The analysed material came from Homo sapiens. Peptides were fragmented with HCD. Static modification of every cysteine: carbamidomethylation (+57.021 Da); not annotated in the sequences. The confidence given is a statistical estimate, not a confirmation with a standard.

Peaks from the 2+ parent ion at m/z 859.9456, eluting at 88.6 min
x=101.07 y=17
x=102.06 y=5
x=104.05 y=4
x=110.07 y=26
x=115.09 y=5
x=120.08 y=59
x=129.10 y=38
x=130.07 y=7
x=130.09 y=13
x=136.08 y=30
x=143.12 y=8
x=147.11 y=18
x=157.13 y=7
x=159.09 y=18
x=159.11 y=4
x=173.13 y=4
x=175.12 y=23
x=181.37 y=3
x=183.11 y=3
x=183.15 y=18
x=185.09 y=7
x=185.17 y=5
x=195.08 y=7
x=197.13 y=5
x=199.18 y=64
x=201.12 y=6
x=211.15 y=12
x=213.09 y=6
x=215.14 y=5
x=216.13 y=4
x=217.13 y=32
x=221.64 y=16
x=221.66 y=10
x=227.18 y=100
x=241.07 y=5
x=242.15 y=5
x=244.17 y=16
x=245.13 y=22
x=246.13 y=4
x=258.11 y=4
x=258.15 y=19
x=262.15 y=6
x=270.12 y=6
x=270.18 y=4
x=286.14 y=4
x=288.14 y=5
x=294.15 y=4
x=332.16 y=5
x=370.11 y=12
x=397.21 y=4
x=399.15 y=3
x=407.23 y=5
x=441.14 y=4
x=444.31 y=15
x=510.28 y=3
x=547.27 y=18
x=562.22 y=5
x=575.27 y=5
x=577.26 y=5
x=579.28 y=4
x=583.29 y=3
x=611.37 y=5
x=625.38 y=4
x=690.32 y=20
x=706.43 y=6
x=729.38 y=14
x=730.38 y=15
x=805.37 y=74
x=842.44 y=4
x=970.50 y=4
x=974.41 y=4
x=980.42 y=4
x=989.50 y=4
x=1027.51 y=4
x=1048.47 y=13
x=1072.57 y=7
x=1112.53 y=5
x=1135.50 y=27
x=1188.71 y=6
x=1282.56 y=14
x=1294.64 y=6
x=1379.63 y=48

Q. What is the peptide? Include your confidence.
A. IIIPFSGWPEGDYPK, probability 99%

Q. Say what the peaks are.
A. y1 +K = 147.11, y2 +P = 244.17, y3 +Y = 407.23, y5 +GD = 579.28, y7 +PE = 805.37, y9 +GW = 1048.47, y10 +S = 1135.50, y11 +F = 1282.56, y12 +P = 1379.63, y12^2+ = 690.32, b2 +II = 227.18, y1-H2O = 129.10, y1-NH3 = 130.09, b12-H2O = 1294.64, a2 = 199.18, int IP-CO = 183.15, int IP = 211.15, int PF-CO = 217.13, int PF = 245.13, int PFS = 332.16, int PEGD = 399.15, imm E = 102.06, imm F = 120.08, imm Y = 136.08, imm W = 159.09

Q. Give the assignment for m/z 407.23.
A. The peak at m/z 407.23 belongs to y3, i.e. the last 3 residues (YPK), charge 1+.

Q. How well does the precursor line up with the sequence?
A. Theory gives m/z 859.9431; the error is then +3.0 ppm.

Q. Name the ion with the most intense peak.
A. Identity of m/z 227.18: b2 - the first 2 residues (II), charge 1+.